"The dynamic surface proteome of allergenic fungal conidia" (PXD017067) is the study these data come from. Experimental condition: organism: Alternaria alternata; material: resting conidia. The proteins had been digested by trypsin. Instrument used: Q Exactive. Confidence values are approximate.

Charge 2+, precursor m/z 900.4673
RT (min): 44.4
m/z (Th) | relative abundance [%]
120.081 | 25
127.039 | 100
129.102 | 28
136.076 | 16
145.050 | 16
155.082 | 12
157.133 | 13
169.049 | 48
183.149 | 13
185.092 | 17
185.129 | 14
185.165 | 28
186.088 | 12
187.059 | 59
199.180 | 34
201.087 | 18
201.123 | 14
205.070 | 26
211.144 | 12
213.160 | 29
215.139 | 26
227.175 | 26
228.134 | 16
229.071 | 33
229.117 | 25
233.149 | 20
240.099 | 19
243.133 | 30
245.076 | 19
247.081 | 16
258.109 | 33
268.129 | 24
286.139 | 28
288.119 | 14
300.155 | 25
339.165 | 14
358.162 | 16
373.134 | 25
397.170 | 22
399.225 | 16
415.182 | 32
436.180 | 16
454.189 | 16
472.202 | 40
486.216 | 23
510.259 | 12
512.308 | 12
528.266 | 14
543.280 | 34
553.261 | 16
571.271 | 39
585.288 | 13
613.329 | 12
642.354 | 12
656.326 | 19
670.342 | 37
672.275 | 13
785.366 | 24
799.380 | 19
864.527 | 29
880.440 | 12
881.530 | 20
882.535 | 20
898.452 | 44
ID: LIEGAEEGVPSTEGVVLT (prob. 75%)
Fragment assignments:
199.18	a2
215.14	y2-H2O
227.18	b2
233.15	y2
613.33	b6
799.38	b8
880.44	b9-H2O
898.45	b9